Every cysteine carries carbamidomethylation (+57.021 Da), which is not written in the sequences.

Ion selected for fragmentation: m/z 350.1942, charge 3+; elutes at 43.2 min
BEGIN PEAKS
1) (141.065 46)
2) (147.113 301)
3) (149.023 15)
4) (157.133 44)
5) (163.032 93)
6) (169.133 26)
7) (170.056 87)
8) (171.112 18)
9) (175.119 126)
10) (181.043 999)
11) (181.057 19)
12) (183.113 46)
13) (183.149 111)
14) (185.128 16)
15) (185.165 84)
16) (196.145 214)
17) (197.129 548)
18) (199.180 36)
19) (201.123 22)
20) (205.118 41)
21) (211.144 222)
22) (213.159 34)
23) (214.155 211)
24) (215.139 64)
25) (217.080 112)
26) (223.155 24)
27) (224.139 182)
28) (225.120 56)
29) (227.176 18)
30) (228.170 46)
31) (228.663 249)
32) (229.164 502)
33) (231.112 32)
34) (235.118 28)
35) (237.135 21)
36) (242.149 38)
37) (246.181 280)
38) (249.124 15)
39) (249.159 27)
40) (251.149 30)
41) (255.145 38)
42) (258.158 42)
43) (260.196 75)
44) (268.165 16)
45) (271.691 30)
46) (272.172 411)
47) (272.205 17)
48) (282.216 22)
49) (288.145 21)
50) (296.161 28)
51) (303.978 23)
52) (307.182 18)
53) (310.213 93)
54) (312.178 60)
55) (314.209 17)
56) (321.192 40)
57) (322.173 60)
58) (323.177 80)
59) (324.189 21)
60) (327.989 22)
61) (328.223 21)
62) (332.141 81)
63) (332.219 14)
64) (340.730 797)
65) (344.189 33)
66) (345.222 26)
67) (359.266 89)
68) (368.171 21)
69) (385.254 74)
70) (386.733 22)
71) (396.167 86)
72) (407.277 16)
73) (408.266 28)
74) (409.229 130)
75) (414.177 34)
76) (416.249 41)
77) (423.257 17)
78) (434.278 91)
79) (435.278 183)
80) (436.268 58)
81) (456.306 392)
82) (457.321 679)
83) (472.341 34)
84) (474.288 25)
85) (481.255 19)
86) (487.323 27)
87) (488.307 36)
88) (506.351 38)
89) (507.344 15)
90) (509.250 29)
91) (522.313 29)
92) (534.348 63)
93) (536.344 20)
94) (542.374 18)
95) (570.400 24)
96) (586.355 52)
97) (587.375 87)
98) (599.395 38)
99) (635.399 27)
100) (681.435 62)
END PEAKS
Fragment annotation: y1+ +R = 175.119 | y2+ +H = 312.178 | y3+ +P = 409.229 | y3++ = 205.118 | y4+ +L = 522.313 | y5+ +I = 635.399 | y6++ +H = 386.733 | y6+++ = 258.158 | y7+++ +F = 307.182 | b3+ +EFH = 414.177 | b3-H2O+ = 396.167 | b4-H2O+ = 509.250 | a2+ = 249.124 | prec-H2O+++ = 344.189
Peptide call: EFHILPHR
Probability correct: 0.90
Chemical formula: C49H73N15O11 | Calculated monoisotopic mass: 1047.5614 Da | Explained intensity: 7% | Cleavages seen: 7 of 7 | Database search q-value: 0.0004 | Protein match: Protein odr-4 homolog (ODR4, F1N582) | Stretches of unproven order: none

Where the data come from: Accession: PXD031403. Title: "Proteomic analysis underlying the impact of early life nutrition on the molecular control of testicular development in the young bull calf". Origin (species): Bos taurus. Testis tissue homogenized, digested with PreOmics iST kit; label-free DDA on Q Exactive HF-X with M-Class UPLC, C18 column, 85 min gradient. Sample details: material: testes parenchyma. Peptides were generated by digestion with trypsin. Method used for fragmentation: HCD.